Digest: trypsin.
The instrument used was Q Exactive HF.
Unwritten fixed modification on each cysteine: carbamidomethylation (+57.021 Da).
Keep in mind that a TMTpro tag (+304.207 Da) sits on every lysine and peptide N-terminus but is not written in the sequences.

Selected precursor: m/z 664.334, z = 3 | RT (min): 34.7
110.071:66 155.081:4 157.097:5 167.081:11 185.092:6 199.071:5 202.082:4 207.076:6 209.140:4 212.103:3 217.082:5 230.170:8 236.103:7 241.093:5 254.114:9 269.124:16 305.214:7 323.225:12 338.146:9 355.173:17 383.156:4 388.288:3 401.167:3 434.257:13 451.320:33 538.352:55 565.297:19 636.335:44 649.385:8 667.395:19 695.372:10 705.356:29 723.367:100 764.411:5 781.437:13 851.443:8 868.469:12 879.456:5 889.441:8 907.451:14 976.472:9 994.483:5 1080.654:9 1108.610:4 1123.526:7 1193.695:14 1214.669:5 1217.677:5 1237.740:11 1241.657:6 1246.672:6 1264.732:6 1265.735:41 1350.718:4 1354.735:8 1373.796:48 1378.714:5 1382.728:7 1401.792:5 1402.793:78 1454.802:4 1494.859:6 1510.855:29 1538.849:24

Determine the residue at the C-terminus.
Lysine, K.

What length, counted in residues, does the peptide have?
13 residues in total.

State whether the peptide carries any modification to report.
No modifications to list.

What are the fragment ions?
internal SP-CO at 157.10, internal SP-H2O at 167.08, internal SP at 185.09, internal SE-H2O at 199.07, internal SN at 202.08, internal SE at 217.08, whole tag at 305.21, internal PSSE at 401.17, b1 at 434.26, y1 at 451.32, y2 at 538.35, b2 at 565.30, b3 at 636.34, y3-H2O at 649.39, y3 at 667.40, a4 at 695.37, b4-H2O at 705.36, b4 at 723.37, y4-NH3 at 764.41, y4 at 781.44, y5-NH3 at 851.44, y5 at 868.47, a6 at 879.46, b6-H2O at 889.44, b6 at 907.45, b7-H2O at 976.47, b7 at 994.48, b8 at 1123.53

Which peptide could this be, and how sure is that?
EMASPSSESNESK
Certainty: 99%

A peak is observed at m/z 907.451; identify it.
The identity of the m/z 907.451 peak is b6: the first 6 residues (EMASPS), charge 1+.

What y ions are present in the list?
y1, y2, y3, y4 and y5.

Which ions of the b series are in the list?
b1, b2, b3, b4, b6, b7 and b8.

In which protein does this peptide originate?
SEC23-interacting protein (Sec23ip, A6IA18), residues 733 to 745.